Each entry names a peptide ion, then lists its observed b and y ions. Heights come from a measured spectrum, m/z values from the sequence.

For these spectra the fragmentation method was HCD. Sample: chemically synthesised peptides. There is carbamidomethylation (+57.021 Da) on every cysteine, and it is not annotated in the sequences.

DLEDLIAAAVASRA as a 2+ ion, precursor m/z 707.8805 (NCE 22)
229.118 13 b2
246.156 12 y2
333.188 20 y3
358.161 14 b3
404.225 30 y4
473.188 24 b4
503.294 26 y5
574.331 41 y6
586.272 58 b5
645.368 49 y7
699.356 69 b6
716.405 100 y8
770.393 30 b7
829.489 39 y9
841.430 20 b8
912.467 20 b9
942.573 6 y10
1011.536 9 b10
1057.600 12 y11
1082.573 10 b11
1169.605 3 b12
1186.643 5 y12

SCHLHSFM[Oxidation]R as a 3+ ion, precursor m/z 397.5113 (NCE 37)
175.119 100 y1
248.070 18 b2
318.140 30 b5²⁺
322.154 16 y2
347.160 10 y5²⁺
361.656 10 b6²⁺
385.129 52 b3
469.223 15 y3
472.232 7 y7²⁺
498.213 14 b4
556.255 32 y4
635.272 8 b5
693.314 22 y5
806.398 5 y6

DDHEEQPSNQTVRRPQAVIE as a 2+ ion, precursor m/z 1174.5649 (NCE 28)
368.120 2 b3
497.163 2 b4
626.205 2 b5
656.361 2 y6
754.264 4 b6
797.937 4 y14²⁺
812.462 2 y7
846.888 4 b14²⁺
861.966 15 y15²⁺
926.487 8 y16²⁺
959.444 2 b16²⁺
991.008 3 y17²⁺
1044.496 2 b18²⁺
1059.538 100 y18²⁺
1101.038 7 b19²⁺
1117.051 44 y19²⁺

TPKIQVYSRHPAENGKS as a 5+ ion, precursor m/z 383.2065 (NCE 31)
106.050 88 y1
199.108 16 b2
234.145 36 y2
284.676 4 b5²⁺
291.166 36 y3
327.203 12 b3
334.211 5 b6²⁺
351.674 100 y7²⁺
404.228 26 b10³⁺
405.209 51 y4
415.871 5 y11³⁺
440.287 11 b4
448.893 6 y12³⁺
460.258 11 b12³⁺
529.274 12 y14³⁺
534.252 51 y5
537.309 47 b9²⁺
560.294 5 b15³⁺
568.345 16 b5
571.973 16 y15³⁺
605.289 39 y6
605.838 29 b10²⁺
623.302 33 y11²⁺
667.414 7 b6
672.836 21 y12²⁺
689.883 6 b12²⁺
702.342 17 y7
736.866 15 y13²⁺

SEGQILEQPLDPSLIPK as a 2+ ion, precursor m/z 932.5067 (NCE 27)
147.113 7 y1
217.082 9 b2
244.166 100 y2
274.103 2 b3
357.250 19 y3
402.162 25 b4
515.246 23 b5
628.330 16 b6
654.419 44 y6
757.373 15 b7
769.445 7 y7
885.431 27 b8
979.582 67 y9
1095.568 3 b10
1107.641 17 y10
1210.595 15 b11
1236.683 29 y11
1349.767 30 y12
1462.852 9 y13
1507.764 5 b14
1620.848 15 b15

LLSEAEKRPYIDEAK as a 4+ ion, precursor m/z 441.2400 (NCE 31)
147.113 26 y1
218.150 53 y2
227.175 9 b2
314.207 1 b3
347.193 15 y3
418.213 2 y7²⁺
440.570 11 y11³⁺
462.219 10 y4
464.267 1 b8²⁺
483.584 8 y12³⁺
496.264 6 y8²⁺
512.595 71 y13³⁺
539.282 1 b14³⁺
550.290 37 y14³⁺
560.311 30 y9²⁺
575.304 3 y5
594.325 2 b10²⁺
624.833 22 y10²⁺
660.351 100 y11²⁺
708.380 4 b12²⁺
724.873 55 y12²⁺
738.367 2 y6
768.389 92 y13²⁺
835.420 9 y7
991.521 2 y8

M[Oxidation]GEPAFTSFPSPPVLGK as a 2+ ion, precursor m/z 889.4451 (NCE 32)
147.113 4 y1
204.134 15 y2
205.064 59 b2
317.218 16 y3
334.107 70 b3
416.287 3 y4
431.159 4 b4
502.197 8 b5
513.340 9 y5
610.392 100 y6
649.265 6 b6
697.424 9 y7
722.895 6 y14²⁺
794.477 70 y8
941.545 20 y9
1028.578 18 y10
1129.625 23 y11
1276.694 15 y12
1347.731 3 y13
1444.783 34 y14

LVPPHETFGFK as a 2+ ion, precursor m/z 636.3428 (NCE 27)
147.113 8 y1
213.160 4 b2
433.214 7 y7²⁺
481.740 6 y8²⁺
530.267 100 y9²⁺
865.420 2 y7
962.473 6 y8
1059.526 13 y9

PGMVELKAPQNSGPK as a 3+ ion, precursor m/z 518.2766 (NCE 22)
147.113 4 y1
155.081 30 b2
244.166 3 y2
286.122 22 b3
364.190 45 y7²⁺
378.210 6 b7²⁺
385.190 13 b4
399.709 35 y8²⁺
413.728 45 b8²⁺
463.756 8 y9²⁺
502.262 6 y5
514.233 45 b5
520.298 86 y10²⁺
584.820 36 y11²⁺
627.317 20 b6
634.354 57 y12²⁺
655.332 7 b13²⁺
699.874 41 y13²⁺
727.373 50 y7
728.385 100 y14²⁺
755.412 14 b7
798.410 20 y8
826.449 7 b8

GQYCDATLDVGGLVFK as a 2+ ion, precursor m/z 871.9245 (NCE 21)
147.113 53 y1
186.087 76 b2
294.181 55 y2
349.151 35 b3
393.250 25 y3
509.181 29 b4
620.377 70 y6
779.385 100 y14²⁺
834.472 83 y8
843.414 29 y15²⁺
909.377 43 b8
947.556 54 y9
1048.604 63 y10
1119.641 36 y11
1234.668 46 y12
1394.698 41 y13
1557.762 54 y14

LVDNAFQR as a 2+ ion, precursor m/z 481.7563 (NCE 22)
175.119 5 y1
213.160 49 b2
261.145 1 y4²⁺
303.178 5 y2
318.167 1 y5²⁺
328.187 7 b3
375.680 2 y6²⁺
425.214 6 y7²⁺
442.230 2 b4
450.246 17 y3
513.267 4 b5
521.283 7 y4
635.326 12 y5
660.335 1 b6
750.353 100 y6
788.394 1 b7
849.421 9 y7

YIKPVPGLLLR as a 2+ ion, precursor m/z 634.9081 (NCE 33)
175.119 6 y1
277.155 6 b2
288.203 1 y2
334.726 4 y6²⁺
384.261 1 y7²⁺
401.287 1 y3
405.250 1 b3
432.787 1 y8²⁺
496.834 27 y9²⁺
514.371 1 y4
553.376 1 y10²⁺
571.393 1 y5
601.371 1 b5
668.445 25 y6
767.514 4 y7
864.567 100 y8
992.661 10 y9
1105.746 1 y10

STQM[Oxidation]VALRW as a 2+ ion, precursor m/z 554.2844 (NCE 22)
189.087 18 b2
205.097 28 y1
317.146 10 b3
361.198 61 y2
396.215 1 y6²⁺
452.239 64 b8²⁺
460.245 100 y7²⁺
464.181 28 b4
474.282 34 y3
510.768 18 y8²⁺
563.249 29 b5
634.286 15 b6
644.388 40 y5
747.371 19 b7
791.423 54 y6
903.472 36 b8
919.482 27 y7